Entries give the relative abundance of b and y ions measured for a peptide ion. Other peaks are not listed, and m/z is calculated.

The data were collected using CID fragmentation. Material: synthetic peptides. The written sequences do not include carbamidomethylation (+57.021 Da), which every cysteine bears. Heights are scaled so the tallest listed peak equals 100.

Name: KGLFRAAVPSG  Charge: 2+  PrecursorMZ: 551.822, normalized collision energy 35
163.071(1) = y2
186.124(1) = b2
260.124(43) = y3
299.208(1) = b3
301.692(1) = b5++
337.211(1) = b6++
359.193(5) = y4
372.729(1) = b7++
422.264(12) = b8++
430.230(1) = y5
446.276(1) = b4
459.264(1) = y9++
470.790(16) = b9++
487.775(1) = y10++
501.267(1) = y6
514.306(15) = b10++
602.377(2) = b5
657.368(2) = y7
673.414(1) = b6
744.452(8) = b7
804.436(4) = y8
843.520(100) = b8
917.520(3) = y9
940.573(1) = b9
974.542(21) = y10

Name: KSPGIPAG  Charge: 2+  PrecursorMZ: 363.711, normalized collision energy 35
147.076(1) = y2
216.134(7) = b2
242.150(1) = b5++
244.129(96) = y3
290.676(19) = b6++
313.187(1) = b3
326.195(32) = b7++
357.213(1) = y4
370.208(1) = b4
414.235(1) = y5
483.293(100) = b5
511.287(12) = y6
580.345(1) = b6
598.320(1) = y7
651.382(5) = b7

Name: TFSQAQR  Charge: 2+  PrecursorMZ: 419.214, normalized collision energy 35
175.119(7) = y1
249.123(44) = b2
295.156(4) = y5++
303.178(5) = y2
336.155(4) = b3
368.690(4) = y6++
374.215(9) = y3
464.214(2) = b4
502.273(8) = y4
589.305(100) = y5
663.310(4) = b6
736.374(1) = y6

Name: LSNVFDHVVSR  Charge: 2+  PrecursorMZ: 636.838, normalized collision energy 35
201.123(1) = b2
262.151(8) = y2
299.177(2) = y5++
315.166(12) = b3
361.219(15) = y3
407.198(1) = b7++
414.235(11) = b4
430.225(6) = y7++
460.288(14) = y4
479.759(8) = y8++
506.267(1) = b9++
536.780(43) = y9++
549.783(1) = b10++
561.303(6) = b5
580.296(36) = y10++
597.347(37) = y5
676.330(4) = b6
712.374(37) = y6
813.389(7) = b7
859.442(100) = y7
912.457(11) = b8
958.510(14) = y8
1011.526(10) = b9
1072.553(5) = y9
1098.558(2) = b10
1159.585(1) = y10

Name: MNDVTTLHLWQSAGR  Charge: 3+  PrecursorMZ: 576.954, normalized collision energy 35
175.119(1) = y1
232.140(1) = y2
246.091(7) = b2
303.178(1) = y3
352.677(1) = y6++
361.118(12) = b3
390.210(6) = y4
409.219(1) = y7++
456.716(3) = b8++
460.186(7) = b4
477.749(8) = y8++
513.258(4) = b9++
518.268(7) = y5
534.291(6) = y9++
561.234(9) = b5
584.815(7) = y10++
606.298(2) = b10++
635.339(100) = y11++
662.281(1) = b6
670.327(3) = b11++
684.873(43) = y12++
704.347(8) = y6
713.843(1) = b12++
742.386(70) = y13++
749.361(1) = b13++
775.365(1) = b7
817.432(5) = y7
912.424(1) = b8
954.490(2) = y8
1025.508(1) = b9
1067.574(1) = y9
1168.622(1) = y10
1211.588(1) = b10
1269.670(1) = y11
1339.646(1) = b11
1368.738(1) = y12

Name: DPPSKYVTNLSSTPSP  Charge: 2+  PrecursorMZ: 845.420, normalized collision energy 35
300.155(40) = y3
397.172(2) = b4
401.203(14) = y4
444.727(1) = b8++
488.235(4) = y5
525.267(3) = b5
558.290(3) = b10++
575.267(20) = y6
601.806(3) = b11++
645.322(4) = b12++
647.338(1) = y12++
688.330(21) = b6
688.351(21) = y7
695.846(8) = b13++
739.380(15) = y14++
744.372(6) = b14++
787.888(91) = b15++
787.907(91) = y15++
802.394(12) = y8
888.446(13) = b8
903.442(23) = y9
1002.489(23) = b9
1002.510(23) = y10
1115.573(54) = b10
1165.573(3) = y11
1202.605(23) = b11
1289.637(20) = b12
1293.668(1) = y12
1380.701(1) = y13
1390.685(100) = b13
1477.753(2) = y14
1487.738(1) = b14
1574.770(2) = b15
1574.806(2) = y15

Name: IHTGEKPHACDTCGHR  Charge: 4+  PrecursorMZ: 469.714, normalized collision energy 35
156.593(2) = y2++
175.119(5) = y1
176.603(3) = b3++
185.103(4) = y3++
205.113(2) = b4++
249.106(4) = y6+++
251.150(84) = b2
265.119(8) = y4++
300.828(1) = b8+++
302.450(1) = y7+++
312.178(7) = y2
315.642(100) = y5++
324.507(1) = b9+++
326.129(3) = y8+++
352.198(12) = b3
369.199(60) = y3
371.815(1) = y9+++
373.156(3) = y6++
382.208(2) = b7++
404.166(26) = y10+++
409.219(5) = b4
416.193(12) = b11+++
446.865(29) = y11+++
449.875(25) = b12+++
450.738(70) = b8++
453.171(29) = y7++
486.257(8) = b9++
488.690(16) = y8++
489.879(5) = y12+++
503.219(12) = b13+++
508.886(63) = y13+++
522.226(3) = b14+++
529.230(31) = y4
538.262(13) = b5
557.219(13) = y9++
566.272(2) = b10++
588.255(12) = y15+++
623.785(52) = b11++
630.278(11) = y5
666.357(7) = b6
669.793(5) = y11++
674.309(10) = b12++
734.314(3) = y12++
745.305(4) = y6
762.825(3) = y13++
763.410(4) = b7
813.349(1) = y14++
905.335(2) = y7
976.372(1) = y8

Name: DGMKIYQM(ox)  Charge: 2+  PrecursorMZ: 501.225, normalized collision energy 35
166.053(29) = y1
173.056(3) = b2
216.599(1) = b4++
273.141(1) = b5++
294.112(22) = y2
304.096(13) = b3
349.681(1) = y5++
415.201(9) = y6++
418.702(6) = b7++
432.191(15) = b4
443.712(8) = y7++
457.175(38) = y3
545.275(34) = b5
570.259(17) = y4
698.354(34) = y5
708.339(51) = b6
829.395(5) = y6
836.397(100) = b7
886.416(1) = y7

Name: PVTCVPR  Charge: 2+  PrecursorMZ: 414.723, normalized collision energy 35
175.119(1) = y1
197.128(19) = b2
266.139(1) = y4++
272.172(5) = y2
298.176(5) = b3
316.663(3) = y5++
366.197(1) = y6++
371.240(4) = y3
458.207(1) = b4
531.271(12) = y4
557.275(2) = b5
632.318(100) = y5
654.328(1) = b6
731.387(7) = y6